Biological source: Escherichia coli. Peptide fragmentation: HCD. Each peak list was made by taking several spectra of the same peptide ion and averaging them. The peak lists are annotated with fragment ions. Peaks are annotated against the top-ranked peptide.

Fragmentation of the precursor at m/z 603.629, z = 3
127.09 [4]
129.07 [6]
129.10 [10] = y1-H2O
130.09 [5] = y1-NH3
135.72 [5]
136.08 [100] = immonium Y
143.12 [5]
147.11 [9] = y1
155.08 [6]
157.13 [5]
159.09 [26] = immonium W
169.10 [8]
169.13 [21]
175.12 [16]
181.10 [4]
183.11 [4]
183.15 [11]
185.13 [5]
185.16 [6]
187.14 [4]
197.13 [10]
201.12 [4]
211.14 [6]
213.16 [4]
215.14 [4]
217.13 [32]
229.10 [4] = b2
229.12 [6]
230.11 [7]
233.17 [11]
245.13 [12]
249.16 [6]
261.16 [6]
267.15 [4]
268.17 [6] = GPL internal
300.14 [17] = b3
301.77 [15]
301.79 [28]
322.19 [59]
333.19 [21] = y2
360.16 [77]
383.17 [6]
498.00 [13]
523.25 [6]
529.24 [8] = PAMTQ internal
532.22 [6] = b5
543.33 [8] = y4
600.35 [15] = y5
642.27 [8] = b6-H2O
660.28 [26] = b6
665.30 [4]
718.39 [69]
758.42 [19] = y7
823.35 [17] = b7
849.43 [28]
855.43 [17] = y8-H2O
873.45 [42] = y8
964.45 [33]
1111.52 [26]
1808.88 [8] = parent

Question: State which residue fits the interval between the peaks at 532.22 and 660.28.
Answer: The step is 128.06; glutamine (Q) has residue mass 128.06 and matches it.

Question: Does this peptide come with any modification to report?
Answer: Nope.

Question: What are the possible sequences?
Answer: MPAMTQYIDGTGPLWK (prob. 99%)

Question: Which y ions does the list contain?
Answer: y1, y2, y4, y5, y7 and y8.

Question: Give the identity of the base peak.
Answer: You are looking at immonium Y at m/z 136.08, which corresponds to the immonium ion of tyrosine.

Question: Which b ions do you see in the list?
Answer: b2, b3, b5, b6 and b7.

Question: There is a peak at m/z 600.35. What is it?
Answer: The peak at m/z 600.35 is the ion y5, which here means the last 5 residues (GPLWK), charge 1+.